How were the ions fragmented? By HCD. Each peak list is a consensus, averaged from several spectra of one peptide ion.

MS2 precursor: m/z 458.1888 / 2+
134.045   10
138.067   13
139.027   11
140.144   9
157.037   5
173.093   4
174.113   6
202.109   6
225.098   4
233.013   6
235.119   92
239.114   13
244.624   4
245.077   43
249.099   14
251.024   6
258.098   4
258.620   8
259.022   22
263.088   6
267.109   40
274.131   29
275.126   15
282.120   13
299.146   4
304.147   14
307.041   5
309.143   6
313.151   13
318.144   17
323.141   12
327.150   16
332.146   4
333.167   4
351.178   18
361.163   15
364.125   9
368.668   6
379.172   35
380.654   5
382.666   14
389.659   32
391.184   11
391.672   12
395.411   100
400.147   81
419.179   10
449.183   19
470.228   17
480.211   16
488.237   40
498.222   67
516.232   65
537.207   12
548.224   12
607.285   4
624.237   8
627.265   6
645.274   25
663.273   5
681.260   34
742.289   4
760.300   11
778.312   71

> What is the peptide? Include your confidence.
HPGSHHED - 0.99

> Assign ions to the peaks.
134.045 [y1+], 225.098 [SH internal], 235.119 [b2+], 239.114 [HE-CO internal], 245.077 [y2-H2O+], 249.099 [HE-H2O internal], 258.620 [b5++], 263.088 [y2+], 267.109 [HE internal], 274.131 [b3-H2O+], 275.126 [HH internal], 282.120 [GSH internal], 318.144 [b6-H2O++], 327.150 [b6++], 351.178 [a4+], 361.163 [b4-H2O+], 379.172 [b4+], 380.654 [y7-H2O++], 382.666 [b7-H2O++], 389.659 [y7++], 391.672 [b7++], 400.147 [y3+], 419.179 [GSHH internal], 449.183 [precursor-H2O++], 488.237 [a5+], 498.222 [b5-H2O+], 516.232 [b5+], 537.207 [y4+], 624.237 [y5+], 645.274 [PGSHHE internal], 681.260 [y6+], 760.300 [y7-H2O+], 778.312 [y7+]

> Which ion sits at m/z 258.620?
The peak at m/z 258.620 is b5++: the first 5 residues (HPGSH), charge 2+.

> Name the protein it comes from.
Filaggrin (FLG, P20930), residues 1956 to 1963.